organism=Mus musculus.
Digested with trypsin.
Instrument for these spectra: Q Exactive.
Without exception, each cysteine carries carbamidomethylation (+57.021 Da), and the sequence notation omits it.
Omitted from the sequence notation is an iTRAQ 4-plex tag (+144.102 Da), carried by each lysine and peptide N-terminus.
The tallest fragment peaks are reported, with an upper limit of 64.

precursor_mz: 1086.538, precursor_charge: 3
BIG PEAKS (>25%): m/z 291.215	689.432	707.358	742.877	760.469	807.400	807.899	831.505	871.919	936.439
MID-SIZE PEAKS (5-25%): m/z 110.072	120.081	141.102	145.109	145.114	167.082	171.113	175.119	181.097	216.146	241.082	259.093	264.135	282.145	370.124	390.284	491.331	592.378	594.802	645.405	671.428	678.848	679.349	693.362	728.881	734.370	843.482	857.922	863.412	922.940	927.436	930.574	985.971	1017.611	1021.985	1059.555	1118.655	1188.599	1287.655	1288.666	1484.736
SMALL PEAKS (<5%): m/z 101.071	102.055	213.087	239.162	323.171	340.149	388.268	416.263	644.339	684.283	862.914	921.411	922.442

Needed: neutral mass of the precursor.
3256.592 Da, which is the difference m/z − 1.00728 multiplied by 3.

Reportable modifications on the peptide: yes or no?
Yes, the following: phosphorylation on S12.

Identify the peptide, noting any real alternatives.
AISVRGDSEEVS(+79.97)GAEEEVATSVAAPTTVK
P(correct): 99%

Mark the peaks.
y5+: 689.432
y1+: 291.215
b17-H3PO4++: 936.439
b16-H3PO4++: 871.919
b15-H3PO4++ 13C: 807.899
b15-H3PO4++: 807.400
b13-H3PO4++: 707.358
y7+: 831.505
y6+: 760.469
b14-H3PO4++: 742.877
y2+: 390.284
y3+: 491.331
b7+: 843.482
b10+: 1188.599
b10++: 594.802
whole tag: 145.109
b9+: 1059.555
y9+: 1017.611
b5+: 671.428
b12-H3PO4++ 13C: 679.349
int(EE): 259.093
b12-H3PO4++: 678.848
int(EE-H2O): 241.082
y4+: 592.378
b1+: 216.146
b14-H3PO4+: 1484.736
y18++: 985.971
y10+: 1118.655
y8+: 930.574
b11+ 13C: 1288.666
int(VA): 171.113
b11+: 1287.655
b11++: 644.339
b3+: 416.263
immonium E: 102.055
a3+: 388.268

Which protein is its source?
Sal-like protein 2 (Sall2, Q9QX96), residues 792 to 820.

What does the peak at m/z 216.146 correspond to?
The peak at m/z 216.146 is b1+: the first residue (A), charge 1+.